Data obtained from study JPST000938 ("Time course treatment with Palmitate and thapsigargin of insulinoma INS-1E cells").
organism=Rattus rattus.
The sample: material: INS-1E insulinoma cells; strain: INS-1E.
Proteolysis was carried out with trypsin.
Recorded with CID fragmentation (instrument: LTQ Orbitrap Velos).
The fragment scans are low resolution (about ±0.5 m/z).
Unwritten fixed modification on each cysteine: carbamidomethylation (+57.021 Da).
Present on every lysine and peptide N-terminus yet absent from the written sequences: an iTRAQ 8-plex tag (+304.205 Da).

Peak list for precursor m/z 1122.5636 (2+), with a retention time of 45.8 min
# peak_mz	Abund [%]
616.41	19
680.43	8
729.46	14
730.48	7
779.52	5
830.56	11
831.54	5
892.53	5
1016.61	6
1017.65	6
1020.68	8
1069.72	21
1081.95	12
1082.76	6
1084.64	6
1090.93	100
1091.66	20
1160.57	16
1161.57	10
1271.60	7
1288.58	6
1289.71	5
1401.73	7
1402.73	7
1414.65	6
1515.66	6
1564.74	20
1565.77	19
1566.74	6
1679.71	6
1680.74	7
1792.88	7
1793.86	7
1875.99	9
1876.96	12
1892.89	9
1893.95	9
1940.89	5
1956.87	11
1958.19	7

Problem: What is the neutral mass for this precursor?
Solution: By the relation M = (m/z − 1.00728) × 2, M is 2243.113 Da.

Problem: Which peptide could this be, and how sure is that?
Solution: M[+15.9949]LDYLQGSGETPQTDIR
Certainty: fairly high

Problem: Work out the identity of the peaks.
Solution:
y6	729.46
y7	830.56
y9	1016.61
y11	1160.57
y12	1288.58
y13	1401.73
y14	1564.74
y15	1679.71
y16	1792.88
b3	680.43
b6	1084.64
b10	1414.65
b11	1515.66
b15	1956.87
y12-NH3	1271.60
y6 isotope	730.48
y7 isotope	831.54
y11 isotope	1161.57
y12 isotope	1289.71
y13 isotope	1402.73
y14 isotope	1565.77
y15 isotope	1680.74
y16 isotope	1793.86

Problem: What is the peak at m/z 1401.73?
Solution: The signal at m/z 1401.73 corresponds to y13, namely the last 13 residues (LQGSGETPQTDIR), charge 1+.

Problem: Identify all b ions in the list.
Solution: b3, b6, b10, b11 and b15.

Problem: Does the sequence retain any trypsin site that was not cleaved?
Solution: No, none.